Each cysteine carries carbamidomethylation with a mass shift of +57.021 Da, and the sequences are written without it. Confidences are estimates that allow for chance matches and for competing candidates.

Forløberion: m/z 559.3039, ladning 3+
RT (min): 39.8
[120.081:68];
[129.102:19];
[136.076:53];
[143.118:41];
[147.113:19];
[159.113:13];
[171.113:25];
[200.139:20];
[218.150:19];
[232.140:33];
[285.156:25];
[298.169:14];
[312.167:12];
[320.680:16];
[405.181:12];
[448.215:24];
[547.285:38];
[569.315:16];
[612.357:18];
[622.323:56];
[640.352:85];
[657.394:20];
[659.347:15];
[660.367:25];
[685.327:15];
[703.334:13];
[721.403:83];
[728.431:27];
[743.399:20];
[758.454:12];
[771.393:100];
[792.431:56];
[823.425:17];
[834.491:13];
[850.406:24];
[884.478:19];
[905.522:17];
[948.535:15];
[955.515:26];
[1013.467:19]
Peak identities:
mz,ion
147.113,y1
218.150,y2
159.113,y3^2
622.323,y6
792.431,y8
569.315,b6
640.352,b7
320.680,b7^2
771.393,b8
884.478,b9
955.515,b10
129.102,y1-H2O
200.139,y2-H2O
657.394,y7-CH4SO
728.431,y8-CH4SO
312.167,b7-NH3^2
612.357,a7
743.399,a8
143.118,internal LG-CO
171.113,internal LG
405.181,internal AVSM[Oxidation]
Best candidate: GRLGANAMLAVSM[Oxidation]AVAK - 99%
Modifications: oxidation on M13 | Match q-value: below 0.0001 | Protein: Enolase (eno, Q0KCE2) | Taxon: Cupriavidus necator | Precursor neutral mass: 1674.890 Da
Likely also present: RGDVTSSFYIVTDGR (3+, m/z 558.28): y2 232.140, y4 448.215, y5 547.285, y6 660.367, b7 703.334, y7 823.425, b8 850.406, b9 1013.467

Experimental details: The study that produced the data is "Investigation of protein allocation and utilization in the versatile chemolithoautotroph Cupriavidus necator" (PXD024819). The material is from Cupriavidus necator H16. Conditions of this sample: strain: H16 (DSM 428); genome: GCA_000009285.2; material: whole cells; setting: chemostat steady state; medium: minimal medium, ammonium limitation (fructose carbon source); dilution rate: 0.20 per hour. Protein cleavage by trypsin. Mass spectrometer: Q Exactive HF. Fragmentation method: HCD.